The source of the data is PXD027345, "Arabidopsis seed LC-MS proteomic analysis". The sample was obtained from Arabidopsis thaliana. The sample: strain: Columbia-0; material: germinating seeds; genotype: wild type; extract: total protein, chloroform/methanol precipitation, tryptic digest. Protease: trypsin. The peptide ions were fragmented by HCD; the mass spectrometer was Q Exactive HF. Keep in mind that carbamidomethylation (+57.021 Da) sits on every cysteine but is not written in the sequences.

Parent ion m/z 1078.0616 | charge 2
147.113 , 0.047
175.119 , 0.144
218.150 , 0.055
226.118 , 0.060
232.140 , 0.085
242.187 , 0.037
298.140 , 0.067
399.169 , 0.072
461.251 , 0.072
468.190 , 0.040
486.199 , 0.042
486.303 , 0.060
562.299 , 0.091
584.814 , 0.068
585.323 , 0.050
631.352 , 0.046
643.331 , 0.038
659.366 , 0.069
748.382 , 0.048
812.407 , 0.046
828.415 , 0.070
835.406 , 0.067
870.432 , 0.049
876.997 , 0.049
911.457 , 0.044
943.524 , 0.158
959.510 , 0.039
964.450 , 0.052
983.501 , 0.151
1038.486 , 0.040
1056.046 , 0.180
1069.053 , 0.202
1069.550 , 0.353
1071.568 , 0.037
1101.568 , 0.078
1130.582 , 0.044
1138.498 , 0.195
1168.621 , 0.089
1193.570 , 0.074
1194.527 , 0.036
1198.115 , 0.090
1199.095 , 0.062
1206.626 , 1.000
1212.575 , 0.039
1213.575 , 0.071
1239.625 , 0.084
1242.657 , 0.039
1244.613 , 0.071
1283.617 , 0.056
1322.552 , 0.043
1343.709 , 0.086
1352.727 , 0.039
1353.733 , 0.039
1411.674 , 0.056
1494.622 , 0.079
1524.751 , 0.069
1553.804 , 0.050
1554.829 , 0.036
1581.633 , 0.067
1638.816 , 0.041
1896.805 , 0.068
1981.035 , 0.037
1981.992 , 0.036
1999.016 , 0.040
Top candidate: REITN[+0.9840]FEYLMILNTLAGR
Match probability: 35%
Measured neutral mass: 2154.109 Da
Peak labels:
y1	175.12
y2	232.14
y6	631.35
y14²⁺	828.42
b14²⁺	870.43
parent-H2O²⁺	1069.05
parent-NH3²⁺	1069.55
b11	1411.67
b12	1524.75
b13	1638.82
b17	1981.04
y17-NH3	1981.99
y17	1999.02